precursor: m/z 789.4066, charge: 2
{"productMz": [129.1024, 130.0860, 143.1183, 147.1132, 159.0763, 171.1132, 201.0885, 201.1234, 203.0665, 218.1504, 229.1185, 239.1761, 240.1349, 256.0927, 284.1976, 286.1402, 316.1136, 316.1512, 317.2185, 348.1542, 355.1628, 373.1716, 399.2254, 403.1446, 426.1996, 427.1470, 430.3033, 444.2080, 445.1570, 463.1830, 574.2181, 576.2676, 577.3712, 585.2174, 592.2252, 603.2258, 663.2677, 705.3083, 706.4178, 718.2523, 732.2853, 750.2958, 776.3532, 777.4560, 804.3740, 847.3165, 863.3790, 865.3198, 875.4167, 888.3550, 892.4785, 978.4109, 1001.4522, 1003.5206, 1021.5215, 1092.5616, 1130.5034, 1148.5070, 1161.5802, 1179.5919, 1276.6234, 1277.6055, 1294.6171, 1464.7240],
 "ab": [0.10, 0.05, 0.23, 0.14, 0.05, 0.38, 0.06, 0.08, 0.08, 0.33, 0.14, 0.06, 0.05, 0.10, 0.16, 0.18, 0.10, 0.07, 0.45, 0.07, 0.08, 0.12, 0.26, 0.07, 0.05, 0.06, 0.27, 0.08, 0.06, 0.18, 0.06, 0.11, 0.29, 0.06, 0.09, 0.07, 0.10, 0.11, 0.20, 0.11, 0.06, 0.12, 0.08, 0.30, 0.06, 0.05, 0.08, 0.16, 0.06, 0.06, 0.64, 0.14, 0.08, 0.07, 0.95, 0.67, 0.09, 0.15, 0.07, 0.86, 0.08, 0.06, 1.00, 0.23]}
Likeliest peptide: LGLDSAEDAEFIVAK
Est. probability: 0.99
PTMs: none
Formula: C70H112N16O25
Theoretical neutral mass: 1576.7985 Da
Precursor error: +0.1 ppm
Bond coverage: 14 of 14
Measured neutral mass: 1576.799 Da
Residues whose order the peaks leave open: none
Ion assignments: y1-18 129.1024; y1-17 130.0860; a2 143.1183; y1 147.1132; internal SA 159.0763; b2 171.1132; internal AE 201.0885; y2-17 201.1234; internal DS 203.0665; y2 218.1504; internal LD 229.1185; b3 284.1976; internal GLD 286.1402; internal AED 316.1136; internal LDS 316.1512; y3 317.2185; internal AEF 348.1542; internal GLDS 373.1716; b4 399.2254; internal DSAE 403.1446; y4 430.3033; internal EDAE 445.1570; internal DAEF 463.1830; y5 577.3712; y6 706.4178; y7 777.4560; y8 892.4785; b10 1001.4522; y9-18 1003.5206; y9 1021.5215; y10 1092.5616; b11-18 1130.5034; b11 1148.5070; y11-18 1161.5802; y11 1179.5919; y12 1294.6171; y14 1464.7240

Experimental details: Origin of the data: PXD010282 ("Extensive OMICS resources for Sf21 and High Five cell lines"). Species listed for the study: Spodoptera frugiperda and Trichoplusia ni. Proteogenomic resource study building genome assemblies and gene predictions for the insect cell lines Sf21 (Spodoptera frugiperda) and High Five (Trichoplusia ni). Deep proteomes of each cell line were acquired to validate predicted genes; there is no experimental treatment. Proteins were subjected to digestion with trypsin. Multiply charged fragments may be listed at their singly charged m/z, since the data were charge-deconvoluted.